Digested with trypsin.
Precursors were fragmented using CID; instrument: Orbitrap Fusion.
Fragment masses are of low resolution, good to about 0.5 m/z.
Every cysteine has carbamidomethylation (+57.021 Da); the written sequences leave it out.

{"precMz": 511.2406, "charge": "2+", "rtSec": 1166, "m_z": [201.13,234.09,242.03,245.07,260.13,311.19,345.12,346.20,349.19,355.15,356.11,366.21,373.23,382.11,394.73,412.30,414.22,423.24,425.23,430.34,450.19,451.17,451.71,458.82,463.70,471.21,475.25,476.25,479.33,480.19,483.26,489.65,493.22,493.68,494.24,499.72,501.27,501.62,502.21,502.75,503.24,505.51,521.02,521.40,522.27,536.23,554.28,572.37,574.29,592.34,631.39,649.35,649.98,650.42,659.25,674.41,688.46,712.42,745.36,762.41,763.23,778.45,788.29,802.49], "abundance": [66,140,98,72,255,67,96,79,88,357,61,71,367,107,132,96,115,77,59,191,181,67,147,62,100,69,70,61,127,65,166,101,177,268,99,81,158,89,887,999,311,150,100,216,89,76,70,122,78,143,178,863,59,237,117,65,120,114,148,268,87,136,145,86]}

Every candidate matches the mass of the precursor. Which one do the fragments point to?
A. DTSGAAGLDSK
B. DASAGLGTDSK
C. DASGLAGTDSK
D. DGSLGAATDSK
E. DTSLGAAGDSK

Best fit: D

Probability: 99%
Explained peaks: 234.09 = y_2, 242.03 = b_3-18, 260.13 = b_3, 345.12 = a_4, 349.19 = y_3, 355.15 = b_4-18, 356.11 = b_4-18 iso1, 373.23 = b_4, 412.30 = b_5-18, 425.23 = y_9^2, 430.34 = b_5, 450.19 = y_4, 451.17 = y_4 iso1, 483.26 = b_6-18, 501.27 = b_6, 502.21 = p-18^2, 521.40 = y_5, 522.27 = y_5 iso1, 554.28 = b_7-18, 572.37 = b_7, 574.29 = y_6-18, 592.34 = y_6, 631.39 = y_7-18, 649.35 = y_7, 762.41 = y_8, 763.23 = y_8 iso1, 788.29 = b_9